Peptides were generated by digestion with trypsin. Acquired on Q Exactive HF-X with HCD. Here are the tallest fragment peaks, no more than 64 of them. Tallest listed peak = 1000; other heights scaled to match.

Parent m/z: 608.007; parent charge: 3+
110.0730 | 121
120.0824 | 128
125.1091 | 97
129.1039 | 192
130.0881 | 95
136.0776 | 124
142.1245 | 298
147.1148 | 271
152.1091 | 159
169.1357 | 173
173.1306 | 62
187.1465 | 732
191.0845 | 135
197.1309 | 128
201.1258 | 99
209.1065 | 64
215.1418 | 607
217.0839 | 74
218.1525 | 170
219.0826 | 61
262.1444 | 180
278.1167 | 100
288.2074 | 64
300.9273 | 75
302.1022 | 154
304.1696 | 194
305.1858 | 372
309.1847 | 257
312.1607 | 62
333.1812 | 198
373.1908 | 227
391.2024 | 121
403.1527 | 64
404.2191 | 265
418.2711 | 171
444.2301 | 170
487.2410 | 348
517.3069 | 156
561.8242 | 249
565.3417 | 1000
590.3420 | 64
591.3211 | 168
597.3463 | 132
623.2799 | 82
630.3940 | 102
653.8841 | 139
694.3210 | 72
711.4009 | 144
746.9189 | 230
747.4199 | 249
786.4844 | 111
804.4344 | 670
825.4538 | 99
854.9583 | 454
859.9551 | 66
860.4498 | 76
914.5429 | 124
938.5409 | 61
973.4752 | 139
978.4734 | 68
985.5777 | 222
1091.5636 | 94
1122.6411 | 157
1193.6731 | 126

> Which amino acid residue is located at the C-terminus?
K (lysine).

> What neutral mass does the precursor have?
With 1.00728 as the proton mass, (m/z − 1.00728) × 3 = 1820.999 Da.

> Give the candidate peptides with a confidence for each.
1. LTDADIAHAQGVIIAADK	fairly high

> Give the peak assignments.
y1 = 147.1148; y2 = 262.1444; y3 = 333.1812; y4 = 404.2191; y5 = 517.3069; y6 = 630.3940; y8 = 786.4844; y9 = 914.5429; y10 = 985.5777; y11 = 1122.6411; y11^2 = 561.8242; y12 = 1193.6731; y12^2 = 597.3463; y13^2 = 653.8841; y14^2 = 711.4009; y15^2 = 746.9189; y16^2 = 804.4344; y17^2 = 854.9583; b2 = 215.1418; y1-H2O = 129.1039; y1-NH3 = 130.0881; b2-H2O = 197.1309; b3-H2O = 312.1607; a2 = 187.1465; AH internal = 209.1065; TD internal = 217.0839; DAD internal = 302.1022; TDAD internal = 403.1527; imm H = 110.0730; y15^2 isotope = 747.4199